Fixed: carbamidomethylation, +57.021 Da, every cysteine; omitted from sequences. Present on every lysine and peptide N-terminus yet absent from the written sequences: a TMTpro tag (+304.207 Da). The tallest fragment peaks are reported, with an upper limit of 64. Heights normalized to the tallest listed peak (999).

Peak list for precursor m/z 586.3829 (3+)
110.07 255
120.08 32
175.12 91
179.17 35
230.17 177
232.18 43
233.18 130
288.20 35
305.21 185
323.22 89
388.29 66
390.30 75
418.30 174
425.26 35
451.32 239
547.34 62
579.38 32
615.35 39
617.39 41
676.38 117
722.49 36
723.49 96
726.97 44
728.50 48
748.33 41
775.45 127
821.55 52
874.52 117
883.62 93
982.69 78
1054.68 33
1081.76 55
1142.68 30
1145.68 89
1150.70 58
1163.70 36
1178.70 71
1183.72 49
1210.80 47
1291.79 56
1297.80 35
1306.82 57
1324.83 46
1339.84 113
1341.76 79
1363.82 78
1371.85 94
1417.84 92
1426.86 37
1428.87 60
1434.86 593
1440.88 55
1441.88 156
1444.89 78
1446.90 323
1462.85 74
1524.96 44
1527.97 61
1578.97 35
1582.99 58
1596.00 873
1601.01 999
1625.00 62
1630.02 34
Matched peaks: 451.32 -> y_1, 883.62 -> y_2, 982.69 -> y_3, 1081.76 -> y_4, 1210.80 -> y_5, 1339.84 -> y_6, 418.30 -> b_1, 547.34 -> b_2, 676.38 -> b_3, 775.45 -> b_4, 874.52 -> b_5, 1306.82 -> b_6, 390.30 -> a_1, 305.21 -> cleaved tag
Proposed sequence: IEEVVKK
Assignment confidence: possible, 50%
Other candidates: LEEVVKK (possible, 50%)
The I/L forms fit the peaks equally well.
Observed mass: 1756.127 Da

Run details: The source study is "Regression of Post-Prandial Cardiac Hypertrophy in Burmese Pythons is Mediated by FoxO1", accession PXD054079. The sample was obtained from Python bivittatus. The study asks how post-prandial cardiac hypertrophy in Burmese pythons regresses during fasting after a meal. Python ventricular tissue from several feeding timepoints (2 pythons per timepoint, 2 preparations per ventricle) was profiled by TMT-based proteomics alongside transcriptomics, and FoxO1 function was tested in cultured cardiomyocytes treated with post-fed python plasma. Conditions of this sample: material: heart ventricle tissue; mixed: pooled feeding timepoints (TMT multiplex). Cleaved with trypsin. Tandem mass spectra were obtained on Q Exactive HF-X. Note that fragments of known charge are reported as if singly charged.